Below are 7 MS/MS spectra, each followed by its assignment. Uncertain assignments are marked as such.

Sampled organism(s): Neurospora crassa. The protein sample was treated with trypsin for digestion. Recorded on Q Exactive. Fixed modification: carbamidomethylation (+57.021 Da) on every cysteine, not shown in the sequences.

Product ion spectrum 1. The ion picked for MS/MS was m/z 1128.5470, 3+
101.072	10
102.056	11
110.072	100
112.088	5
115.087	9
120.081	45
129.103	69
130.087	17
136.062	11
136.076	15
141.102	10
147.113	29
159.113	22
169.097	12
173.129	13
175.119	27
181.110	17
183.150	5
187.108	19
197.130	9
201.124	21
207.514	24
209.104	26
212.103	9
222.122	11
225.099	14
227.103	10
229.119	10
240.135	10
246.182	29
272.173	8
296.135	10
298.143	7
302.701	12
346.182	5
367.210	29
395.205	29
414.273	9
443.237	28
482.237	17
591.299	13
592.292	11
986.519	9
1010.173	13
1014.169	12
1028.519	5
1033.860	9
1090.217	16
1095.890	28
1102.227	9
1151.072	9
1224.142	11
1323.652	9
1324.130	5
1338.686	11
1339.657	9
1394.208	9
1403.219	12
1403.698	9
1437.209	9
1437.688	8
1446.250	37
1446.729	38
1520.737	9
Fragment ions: 147.113 y1; 246.182 y2; 181.110 y3++; 591.299 y5; 986.519 y9; 187.108 b2; 395.205 b4; 482.237 b5; 129.103 y1-H2O; 130.087 y1-NH3; 1338.686 y25-H3PO4++; 169.097 b2-H2O; 240.135 b3-H2O; 1520.737 b29-H3PO4++; 159.113 a2; 367.210 a4; 1095.890 prec-H3PO4+++; 296.135 int(AHS); 101.072 Imm-Q; 102.056 Imm-E; 110.072 Imm-H; 112.088 Imm-R-NH3
Best candidate: SVAHSQTEAGSLIAERPRPES[+79.9663]NPQAVTEDVK 0.35; else SVAHSQT[+79.9663]EAGSLIAERPRPESNPQAVTEDVK 0.30; else SVAHSQTEAGS[+79.9663]LIAERPRPESNPQAVTEDVK 0.25
Positional isomers that this scan does not fully resolve.

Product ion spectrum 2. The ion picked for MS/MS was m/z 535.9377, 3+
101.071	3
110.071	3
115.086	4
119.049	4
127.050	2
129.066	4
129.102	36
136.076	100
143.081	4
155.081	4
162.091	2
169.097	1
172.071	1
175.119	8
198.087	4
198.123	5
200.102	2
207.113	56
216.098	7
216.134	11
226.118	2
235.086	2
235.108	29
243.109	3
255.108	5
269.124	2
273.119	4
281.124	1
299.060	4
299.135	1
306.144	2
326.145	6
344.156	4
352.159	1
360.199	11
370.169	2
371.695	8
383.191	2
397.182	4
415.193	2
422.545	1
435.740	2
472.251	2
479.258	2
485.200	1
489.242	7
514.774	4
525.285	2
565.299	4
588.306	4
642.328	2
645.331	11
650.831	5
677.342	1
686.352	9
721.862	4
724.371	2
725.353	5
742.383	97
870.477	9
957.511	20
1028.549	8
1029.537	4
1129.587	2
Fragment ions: 175.119 y1; 360.199 y3; 489.242 y4; 588.306 y5; 645.331 y6; 742.383 y7; 371.695 y7++; 870.477 y8; 435.740 y8++; 957.511 y9; 479.258 y9++; 1028.549 y10; 514.774 y10++; 1129.587 y11; 565.299 y11++; 650.831 y13++; 686.352 y14++; 721.862 y15++; 235.108 b2; 306.144 b3; 724.371 y7-H2O; 725.353 y7-NH3; 642.328 y13-NH3++; 677.342 y14-H2O++; 207.113 a2; 115.086 int(AA-CO); 129.066 int(AG); 143.081 int(AA); 155.081 int(PG); 172.071 int(GN); 198.087 int(NT-H2O); 198.123 int(SK-H2O); 200.102 int(AAG); 216.098 int(NT); 216.134 int(SK); 243.109 int(AGN); 255.108 int(GNT-H2O); 273.119 int(GNT); 344.156 int(AGNT); 383.191 int(PGVE); 101.071 Imm-Q; 136.076 Imm-Y
Best candidate: YAAGNTASKPGVEGQR 0.99
Cleavages seen: 13 of 15
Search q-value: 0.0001
Residues whose order the peaks leave open: G4-N5, G14-Q15

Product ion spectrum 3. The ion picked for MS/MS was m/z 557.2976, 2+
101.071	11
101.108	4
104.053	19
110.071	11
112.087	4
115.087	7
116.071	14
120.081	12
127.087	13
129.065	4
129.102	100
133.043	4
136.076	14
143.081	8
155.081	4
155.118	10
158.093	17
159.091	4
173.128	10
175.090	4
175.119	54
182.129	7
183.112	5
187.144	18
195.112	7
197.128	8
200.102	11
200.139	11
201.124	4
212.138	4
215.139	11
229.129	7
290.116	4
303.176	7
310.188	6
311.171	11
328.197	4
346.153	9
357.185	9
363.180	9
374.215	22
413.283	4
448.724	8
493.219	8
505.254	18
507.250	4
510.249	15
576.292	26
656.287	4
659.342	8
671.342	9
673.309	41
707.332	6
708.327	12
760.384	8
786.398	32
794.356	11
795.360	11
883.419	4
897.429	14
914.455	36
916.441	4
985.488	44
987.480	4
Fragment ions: 175.119 y1; 363.180 y3; 510.249 y4; 673.309 y5; 786.398 y6; 914.455 y7; 985.488 y8; 200.139 b2; 328.197 b3; 158.093 y1-NH3; 346.153 y3-NH3; 493.219 y4-NH3; 656.287 y5-NH3; 897.429 y7-NH3; 182.129 b2-H2O; 183.112 b2-NH3; 310.188 b3-H2O; 311.171 b3-NH3; 212.138 b4-H2O++; 101.108 a1; 200.102 int(AQ); 101.071 Imm-Q; 104.053 Imm-M; 112.087 Imm-R-NH3; 120.081 Imm-F; 136.076 Imm-Y
Best candidate: KAQIYFGMR 0.99
Cleavages seen: 7 of 8
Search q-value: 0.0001
Residues whose order the peaks leave open: G7-M8

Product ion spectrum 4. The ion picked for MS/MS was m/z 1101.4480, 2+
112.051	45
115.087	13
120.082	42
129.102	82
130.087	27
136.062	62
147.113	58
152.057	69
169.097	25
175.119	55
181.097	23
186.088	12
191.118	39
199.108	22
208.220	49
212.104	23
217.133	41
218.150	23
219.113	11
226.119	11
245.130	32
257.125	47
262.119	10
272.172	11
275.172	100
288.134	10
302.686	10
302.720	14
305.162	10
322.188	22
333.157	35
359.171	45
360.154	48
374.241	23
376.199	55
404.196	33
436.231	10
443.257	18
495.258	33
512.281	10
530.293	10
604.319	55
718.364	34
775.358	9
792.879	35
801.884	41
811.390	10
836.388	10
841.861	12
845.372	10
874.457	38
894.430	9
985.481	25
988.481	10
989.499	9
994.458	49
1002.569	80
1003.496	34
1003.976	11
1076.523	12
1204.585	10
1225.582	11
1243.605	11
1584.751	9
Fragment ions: 147.113 y1; 218.150 y2; 275.172 y3; 374.241 y4; 219.113 b2; 333.157 b4; 404.196 b5; 129.102 y1-H2O; 130.087 y1-NH3; 530.293 y6-H3PO4; 191.118 a2; 305.162 a4; 376.199 a5; 186.088 int(GGA); 226.119 int(GAP); 262.119 int(FGG); 359.171 int(SDR); 360.154 int(PFD); 120.082 Imm-F
Best candidate: AFGGAPFDGSDRS[+79.9663]QTSS[+79.9663]VGAK 0.20; else AFGGAPFDGS[+79.9663]DRSQTSS[+79.9663]VGAK 0.15; else AFGGAPFDGSDRSQT[+79.9663]SS[+79.9663]VGAK 0.10; else AFGGAPFDGSDRS[+79.9663]QTS[+79.9663]SVGAK 0.10
Positional isomers that this scan does not fully resolve.

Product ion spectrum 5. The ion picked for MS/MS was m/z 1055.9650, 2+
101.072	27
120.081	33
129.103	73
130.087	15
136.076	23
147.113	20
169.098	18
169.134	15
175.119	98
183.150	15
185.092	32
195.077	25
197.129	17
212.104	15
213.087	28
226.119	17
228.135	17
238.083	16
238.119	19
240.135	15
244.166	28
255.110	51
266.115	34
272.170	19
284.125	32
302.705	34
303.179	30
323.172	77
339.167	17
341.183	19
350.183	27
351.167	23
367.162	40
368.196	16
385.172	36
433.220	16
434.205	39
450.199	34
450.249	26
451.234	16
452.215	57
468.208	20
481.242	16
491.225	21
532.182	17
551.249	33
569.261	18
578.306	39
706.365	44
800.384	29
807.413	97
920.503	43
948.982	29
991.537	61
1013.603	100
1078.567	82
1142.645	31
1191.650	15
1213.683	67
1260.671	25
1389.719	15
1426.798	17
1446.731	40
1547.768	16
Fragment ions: 175.119 y1; 303.179 y2; 450.249 y3; 578.306 y4; 706.365 y5; 807.413 y6; 920.503 y7; 991.537 y8; 1078.567 y9; 1191.650 y10; 433.220 y3-NH3; 1260.671 y11-H3PO4; 1389.719 y12-H3PO4; 1446.731 y13-H3PO4; 255.110 b3-H3PO4; 368.196 b4-H3PO4; 101.072 a1; 120.081 Imm-F
Best candidate: QGS[+79.9663]LTGES[+79.9663]LSALTQQFQR 0.90; else QGSLT[+79.9663]GES[+79.9663]LSALTQQFQR 0.05
Positional isomers that this scan does not fully resolve.
Cleavages seen: 10 of 17
Residues whose order the peaks leave open: Q1-S8

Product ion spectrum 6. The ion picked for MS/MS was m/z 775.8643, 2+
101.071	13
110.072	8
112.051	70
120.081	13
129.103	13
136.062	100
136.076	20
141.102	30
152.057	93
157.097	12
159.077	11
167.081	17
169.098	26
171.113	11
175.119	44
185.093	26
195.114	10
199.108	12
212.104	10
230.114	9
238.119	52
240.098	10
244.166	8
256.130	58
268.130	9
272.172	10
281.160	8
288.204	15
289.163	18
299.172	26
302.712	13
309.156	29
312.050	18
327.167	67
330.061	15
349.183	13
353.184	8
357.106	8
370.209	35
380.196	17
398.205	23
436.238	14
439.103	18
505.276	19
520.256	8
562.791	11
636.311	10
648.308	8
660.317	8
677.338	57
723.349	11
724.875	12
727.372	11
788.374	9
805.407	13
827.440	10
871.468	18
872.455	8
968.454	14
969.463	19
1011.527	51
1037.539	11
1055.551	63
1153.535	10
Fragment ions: 175.119 y1; 288.204 y2; 1153.535 y11; 648.308 y13++; 169.098 b2; 256.130 b3; 327.167 b4; 398.205 b5; 871.468 y9-H3PO4; 436.238 y9-H3PO4++; 1055.551 y11-H3PO4; 238.119 b3-H2O; 309.156 b4-H2O; 380.196 b5-H2O; 141.102 a2; 299.172 a4; 370.209 a5; 212.104 int(SAA-H2O); 230.114 int(SAA); 353.184 int(APSP)
Best candidate: APSAAPSPAAS[+79.9663]STSLR 0.35; else APSAAPSPAASS[+79.9663]TSLR 0.30; else APSAAPSPAASSTS[+79.9663]LR 0.15; else APSAAPSPAASST[+79.9663]SLR 0.05
Positional isomers that this scan does not fully resolve.

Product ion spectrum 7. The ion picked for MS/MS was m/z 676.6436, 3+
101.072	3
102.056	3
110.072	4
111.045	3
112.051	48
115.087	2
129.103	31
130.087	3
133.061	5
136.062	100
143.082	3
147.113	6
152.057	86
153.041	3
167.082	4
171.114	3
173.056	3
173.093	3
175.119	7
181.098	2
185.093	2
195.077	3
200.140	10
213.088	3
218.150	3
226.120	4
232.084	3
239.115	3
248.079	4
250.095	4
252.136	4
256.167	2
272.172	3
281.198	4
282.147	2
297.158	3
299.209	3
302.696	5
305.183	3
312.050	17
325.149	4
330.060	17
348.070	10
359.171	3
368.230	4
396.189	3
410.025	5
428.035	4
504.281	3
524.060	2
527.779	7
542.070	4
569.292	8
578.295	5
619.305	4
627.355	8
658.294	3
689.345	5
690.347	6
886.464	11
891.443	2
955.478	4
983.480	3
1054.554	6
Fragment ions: 147.113 y1; 689.345 y7; 891.443 y9; 129.103 y1-H2O; 130.087 y1-NH3; 143.082 b3-H2O++; 101.072 Imm-Q; 102.056 Imm-E
Best candidate: SKSQPTTET[+79.9663]PTTPDAATSK 0.45; else S[+79.9663]KSQPTTETPTTPDAATSK 0.05
Positional isomers that this scan does not fully resolve.